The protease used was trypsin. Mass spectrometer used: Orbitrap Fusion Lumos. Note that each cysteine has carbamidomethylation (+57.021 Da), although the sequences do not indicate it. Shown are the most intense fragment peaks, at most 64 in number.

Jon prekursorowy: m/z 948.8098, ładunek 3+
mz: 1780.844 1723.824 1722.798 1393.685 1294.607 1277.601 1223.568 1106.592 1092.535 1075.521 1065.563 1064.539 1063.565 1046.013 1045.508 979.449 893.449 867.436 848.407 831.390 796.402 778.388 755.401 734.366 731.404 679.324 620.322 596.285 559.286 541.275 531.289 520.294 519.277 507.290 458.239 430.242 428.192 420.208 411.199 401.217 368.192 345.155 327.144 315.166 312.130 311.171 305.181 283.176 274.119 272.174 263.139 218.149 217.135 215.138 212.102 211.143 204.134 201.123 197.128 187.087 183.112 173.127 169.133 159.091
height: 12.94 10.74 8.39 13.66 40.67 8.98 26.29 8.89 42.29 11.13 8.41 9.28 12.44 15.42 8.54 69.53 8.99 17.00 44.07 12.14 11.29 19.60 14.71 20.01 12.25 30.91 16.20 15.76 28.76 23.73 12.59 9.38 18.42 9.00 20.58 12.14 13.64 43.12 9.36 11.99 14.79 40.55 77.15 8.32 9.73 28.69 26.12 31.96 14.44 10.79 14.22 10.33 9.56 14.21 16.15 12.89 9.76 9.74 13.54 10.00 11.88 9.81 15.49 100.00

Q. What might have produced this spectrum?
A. ASWITPVPGGVGPMTVAMLMNNTVDSAK
Probability: 0.99
Runners-up: nothing close

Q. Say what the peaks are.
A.
y2: 218.149
y3: 305.181
y4: 420.208
y5: 519.277
y6: 620.322
y7: 734.366
y8: 848.407
y9: 979.449
y10: 1092.535
y11: 1223.568
y12: 1294.607
y13: 1393.685
y16: 1722.798
y21 2+: 1045.508
b3: 345.155
b4: 458.239
b5: 559.286
b7: 755.401
b11: 1065.563
y2-NH3: 201.123
y8-NH3: 831.390
b3-H2O: 327.144
b5-H2O: 541.275
a4: 430.242
a5: 531.289
internal PV-CO: 169.133
internal PV: 197.128
internal PGG: 212.102
internal IT: 215.138
internal SW: 274.119
internal VPGG: 311.171
internal NTV: 315.166
internal PGGVG: 368.192
internal WIT: 401.217
internal PVPGGV: 507.290
imm W: 159.091
y21 2+ isotope: 1046.013

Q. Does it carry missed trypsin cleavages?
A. Missed sites: 0.

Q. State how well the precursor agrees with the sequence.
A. Since the calculated m/z is 948.8079, the error works out to +2.0 ppm.

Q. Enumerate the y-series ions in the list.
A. y2, y3, y4, y5, y6, y7, y8, y9, y10, y11, y12, y13, y16 and y21.

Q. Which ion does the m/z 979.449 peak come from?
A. For m/z 979.449, the assignment is y9: the last 9 residues (MNNTVDSAK), charge 1+.